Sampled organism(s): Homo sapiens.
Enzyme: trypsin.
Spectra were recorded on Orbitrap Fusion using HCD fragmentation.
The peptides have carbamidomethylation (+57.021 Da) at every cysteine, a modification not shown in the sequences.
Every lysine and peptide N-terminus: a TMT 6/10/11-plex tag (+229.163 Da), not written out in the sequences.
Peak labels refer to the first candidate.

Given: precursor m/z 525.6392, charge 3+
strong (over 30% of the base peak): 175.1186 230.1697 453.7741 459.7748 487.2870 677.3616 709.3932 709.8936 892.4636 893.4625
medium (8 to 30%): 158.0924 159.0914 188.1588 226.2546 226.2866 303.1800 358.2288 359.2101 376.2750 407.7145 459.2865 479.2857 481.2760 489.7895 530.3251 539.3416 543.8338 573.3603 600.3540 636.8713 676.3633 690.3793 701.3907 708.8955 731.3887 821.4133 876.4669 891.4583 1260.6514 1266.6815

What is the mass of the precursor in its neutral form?
Using (m/z − 1.00728) × 3, the mass is 1573.896 Da.

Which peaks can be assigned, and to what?
175.12 (y1 +R); 303.18 (y2 +Q); 731.39 (y5 +ELW); 358.23 (b1 +Q); 487.29 (b4^2+ +KEE); 543.83 (b5^2+ +L); 636.87 (b6^2+ +W); 158.09 (y1-17); 159.09 (imm W); 230.17 (cleaved tag)

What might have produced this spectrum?
- QKEELWQR (prob. 99%)

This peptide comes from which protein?
Condensin-2 complex subunit G2 (NCAPG2, Q86XI2), residues 46 to 53.

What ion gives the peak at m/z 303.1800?
The peak at m/z 303.1800 belongs to y2, i.e. the last 2 residues (QR), charge 1+.

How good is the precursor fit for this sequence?
The calculated value is m/z 525.6400, and the resulting error is -1.6 ppm.